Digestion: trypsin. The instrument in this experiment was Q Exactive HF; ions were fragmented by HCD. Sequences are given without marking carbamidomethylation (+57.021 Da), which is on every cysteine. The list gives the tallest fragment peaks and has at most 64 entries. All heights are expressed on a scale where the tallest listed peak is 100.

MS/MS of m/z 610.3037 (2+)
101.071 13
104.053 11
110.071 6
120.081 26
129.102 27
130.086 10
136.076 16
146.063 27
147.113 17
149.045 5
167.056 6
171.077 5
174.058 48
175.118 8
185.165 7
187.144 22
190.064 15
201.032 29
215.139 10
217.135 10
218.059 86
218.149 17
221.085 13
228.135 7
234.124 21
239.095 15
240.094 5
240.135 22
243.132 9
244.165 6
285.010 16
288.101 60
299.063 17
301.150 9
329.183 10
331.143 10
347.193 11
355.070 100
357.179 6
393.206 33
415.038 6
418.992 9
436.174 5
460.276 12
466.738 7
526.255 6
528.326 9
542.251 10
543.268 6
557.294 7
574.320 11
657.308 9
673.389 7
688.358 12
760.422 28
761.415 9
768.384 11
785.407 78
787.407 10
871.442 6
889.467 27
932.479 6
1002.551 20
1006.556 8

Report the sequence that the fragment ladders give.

Precursor record: m/z 610.3037 | charge 2+ | neutral mass 1218.593 Da.

y ions read from the C-terminal end; the starting point is water plus a proton (19.018):
y1 147.113: +128.095 = K
y2 218.149: +71.036 = A
y3 347.193: +129.044 = E
y4 460.276: +113.083 = L/I
y5 574.320: +114.044 = N
y6 673.389: +99.069 = V
y7 760.422: +87.033 = S
y8 889.467: +129.045 = E
y9 1002.551: +113.084 = L/I
The whole peptide (MH+) lies 217.05 above the last y ion, matching a gap consistent with C(+57.02) + G

Reading the b ions from the N-terminus, with a proton (1.007) as the start:
b2 218.059: +217.052 = a gap consistent with C(+57.02) + G
b3 331.143: +113.084 = L/I

The steps fix {217.052}LESVNLEAK, where a mass stands for residues that they leave open. Read L as L or I.

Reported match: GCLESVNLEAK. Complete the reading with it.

GC[+57.0215] weighs 217.052, for the gap of 217.052.
Total: 1218.591 Da calculated, 1218.593 Da from the precursor.

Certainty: high
Peak labels:
ion	m/z
b2	218.059
y7	760.422
y8	889.467
y1-H2O	129.102
y9	1002.551
y1	147.113
y2	218.149
a2	190.064
y4	460.276
y5	574.320
y3	347.193
y3-H2O	329.183
b3	331.143
y1-NH3	130.086
int SVN	301.150
y6	673.389
y5-NH3	557.294
int NLE	357.179